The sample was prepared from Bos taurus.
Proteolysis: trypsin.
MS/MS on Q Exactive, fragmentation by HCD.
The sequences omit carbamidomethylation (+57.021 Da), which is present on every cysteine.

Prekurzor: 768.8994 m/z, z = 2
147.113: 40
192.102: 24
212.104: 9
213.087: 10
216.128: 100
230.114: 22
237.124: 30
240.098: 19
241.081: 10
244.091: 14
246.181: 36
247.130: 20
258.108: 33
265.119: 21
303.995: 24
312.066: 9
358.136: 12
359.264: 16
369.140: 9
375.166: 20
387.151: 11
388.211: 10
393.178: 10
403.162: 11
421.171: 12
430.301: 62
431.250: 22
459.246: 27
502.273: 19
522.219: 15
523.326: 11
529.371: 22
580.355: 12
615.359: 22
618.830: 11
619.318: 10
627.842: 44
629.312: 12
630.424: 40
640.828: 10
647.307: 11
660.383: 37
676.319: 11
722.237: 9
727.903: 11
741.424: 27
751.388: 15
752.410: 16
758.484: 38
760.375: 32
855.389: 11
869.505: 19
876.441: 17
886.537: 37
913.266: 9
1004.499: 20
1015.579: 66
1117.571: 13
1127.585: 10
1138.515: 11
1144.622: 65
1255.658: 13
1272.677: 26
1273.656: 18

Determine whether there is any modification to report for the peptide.
Modifications to report: none.

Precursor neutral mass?
1535.784 Da; that is (m/z − 1.00728) times 2.

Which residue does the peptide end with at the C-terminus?
The residue is lysine (K).

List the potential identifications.
YTQEEQQTVALVK (almost certain)

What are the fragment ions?
1015.579: y9
1144.622: y10
430.301: y4
627.842: y11-H2O²⁺
147.113: y1
630.424: y6
758.484: y7
886.537: y8
246.181: y2
258.108: int QE
237.124: a2
1272.677: y11
230.114: int TQ
529.371: y5
265.119: b2
375.166: b3-H2O
240.098: int QE-H2O
869.505: y8-NH3
359.264: y3
522.219: b4
1255.658: y11-NH3
387.151: int QEE
1127.585: y10-NH3
393.178: b3
369.140: int QEE-H2O
212.104: int TQ-H2O